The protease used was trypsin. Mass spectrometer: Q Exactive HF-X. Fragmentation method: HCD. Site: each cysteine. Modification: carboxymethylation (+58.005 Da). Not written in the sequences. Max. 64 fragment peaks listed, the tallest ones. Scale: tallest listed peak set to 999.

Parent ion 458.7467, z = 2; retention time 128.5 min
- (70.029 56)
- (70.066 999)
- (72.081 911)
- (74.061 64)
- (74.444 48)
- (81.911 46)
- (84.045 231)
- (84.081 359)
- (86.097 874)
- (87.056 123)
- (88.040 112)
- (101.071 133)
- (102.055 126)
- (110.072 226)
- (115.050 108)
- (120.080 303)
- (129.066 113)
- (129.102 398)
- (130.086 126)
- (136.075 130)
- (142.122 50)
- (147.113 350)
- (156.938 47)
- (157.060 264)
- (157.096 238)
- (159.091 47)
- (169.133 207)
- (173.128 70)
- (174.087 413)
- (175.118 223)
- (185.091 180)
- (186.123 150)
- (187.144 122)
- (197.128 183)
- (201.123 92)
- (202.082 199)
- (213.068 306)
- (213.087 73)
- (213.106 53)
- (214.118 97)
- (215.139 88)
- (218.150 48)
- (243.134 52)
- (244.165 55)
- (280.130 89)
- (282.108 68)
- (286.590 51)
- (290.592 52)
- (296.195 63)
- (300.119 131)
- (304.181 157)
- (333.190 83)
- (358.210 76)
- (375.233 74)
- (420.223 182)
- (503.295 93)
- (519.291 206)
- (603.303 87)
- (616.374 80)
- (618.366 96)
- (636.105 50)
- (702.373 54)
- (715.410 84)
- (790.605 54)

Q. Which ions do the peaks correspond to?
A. y1 = 147.113; y2 = 333.190; y3 = 420.223; y4 = 519.291; y5 = 618.366; y6 = 715.410; y6^2 = 358.210; b2 = 202.082; y1-18 = 129.102; y1-17 = 130.086; b3-17 = 282.108; a1 = 87.056; a2 = 174.087; int. PVV = 296.195; immonium P = 70.066; immonium V = 72.081; immonium K-17 = 84.081; immonium W = 159.091

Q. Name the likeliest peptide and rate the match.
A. NSPVVSWK, 99%

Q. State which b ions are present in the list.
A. b2.